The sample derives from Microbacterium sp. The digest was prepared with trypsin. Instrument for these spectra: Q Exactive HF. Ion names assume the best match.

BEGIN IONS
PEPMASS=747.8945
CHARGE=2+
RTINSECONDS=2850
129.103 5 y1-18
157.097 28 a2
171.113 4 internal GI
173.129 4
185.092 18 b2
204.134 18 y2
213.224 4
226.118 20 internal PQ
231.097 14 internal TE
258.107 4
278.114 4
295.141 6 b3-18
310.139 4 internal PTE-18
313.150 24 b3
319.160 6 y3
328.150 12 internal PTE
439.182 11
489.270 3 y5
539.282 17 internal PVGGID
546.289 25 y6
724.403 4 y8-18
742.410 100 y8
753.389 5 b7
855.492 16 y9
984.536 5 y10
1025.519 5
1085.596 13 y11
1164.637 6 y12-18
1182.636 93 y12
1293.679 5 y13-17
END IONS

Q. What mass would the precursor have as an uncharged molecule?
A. 1493.774 Da, obtained as 2 × (m/z − 1.00728).

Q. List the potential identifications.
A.
1. SPQPTEIPVGGIDGK: 99%

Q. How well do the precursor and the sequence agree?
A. The expected m/z is 747.8936, making the error +1.3 ppm.

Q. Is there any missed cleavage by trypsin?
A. Missed sites: 0.

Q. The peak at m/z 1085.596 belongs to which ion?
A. The peak at m/z 1085.596 comes from y11, that is, the last 11 residues (TEIPVGGIDGK), charge 1+.